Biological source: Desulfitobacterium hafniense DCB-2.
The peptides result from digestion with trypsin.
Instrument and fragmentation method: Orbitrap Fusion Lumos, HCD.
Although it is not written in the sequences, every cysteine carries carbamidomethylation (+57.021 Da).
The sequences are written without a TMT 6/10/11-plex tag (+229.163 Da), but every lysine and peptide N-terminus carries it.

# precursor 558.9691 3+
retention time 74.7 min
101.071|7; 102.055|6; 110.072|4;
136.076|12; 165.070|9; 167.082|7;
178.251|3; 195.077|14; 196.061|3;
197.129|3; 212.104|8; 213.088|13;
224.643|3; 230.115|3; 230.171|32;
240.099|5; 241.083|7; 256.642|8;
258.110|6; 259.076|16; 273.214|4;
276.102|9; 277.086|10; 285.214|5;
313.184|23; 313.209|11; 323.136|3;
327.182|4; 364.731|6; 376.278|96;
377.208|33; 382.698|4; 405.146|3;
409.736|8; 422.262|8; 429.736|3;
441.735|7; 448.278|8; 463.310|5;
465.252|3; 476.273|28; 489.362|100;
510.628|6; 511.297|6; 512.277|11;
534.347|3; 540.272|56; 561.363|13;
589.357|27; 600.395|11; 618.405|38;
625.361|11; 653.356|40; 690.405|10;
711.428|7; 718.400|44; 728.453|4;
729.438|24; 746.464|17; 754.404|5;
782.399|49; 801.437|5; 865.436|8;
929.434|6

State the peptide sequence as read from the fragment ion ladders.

The precursor sits at m/z 558.9691 with charge 3+, so the neutral mass is 1673.885 Da.

For the y series, read from the C-terminus and start from water plus a proton (19.018):
y1 376.278: +357.260 = K(+229.16)
y2 489.362: +113.084 = L/I
y3 618.405: +129.043 = E
y4 746.464: +128.059 = Q
End of the y ladder to MH+: 928.43 = an unread stretch

b-ion ladder, read starting at the N-terminus, from a single proton (1.007):
b1 377.208: +376.201 = M(+15.99) with the terminal +229.16
b2 540.272: +163.064 = Y
b3 653.356: +113.084 = L/I
b4 782.399: +129.043 = E
b5 929.434: +147.035 = M(+15.99)

The spectrum matches M[Oxidation]YIEM[Oxidation]QELK, whose calculated mass is 1673.877 Da. Note that the steps do not separate L from I.

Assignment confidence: 0.99
Fragment assignments:
y1: 376.278
y2: 489.362
y3: 618.405
y4: 746.464
b1: 377.208
b2: 540.272
b3: 653.356
b4: 782.399
b5: 929.434
y3-H2O: 600.395
y4-H2O: 728.453
y4-NH3: 729.438
y4-H2O^2: 364.731
b2-CH4SO: 476.273
b3-CH4SO: 589.357
b4-CH4SO: 718.400
b5-CH4SO: 865.436
a2: 512.277
a3: 625.361
a4: 754.404
int QE-CO: 230.115
int QE-H2O: 240.099
int QE: 258.110
int EM[Oxidation]-H2O: 259.076
int M[Oxidation]Q: 276.102
int EM[Oxidation]: 277.086
int EM[Oxidation]Q: 405.146
Q immonium: 101.071
E immonium: 102.055
Y immonium: 136.076
intact tag: 230.171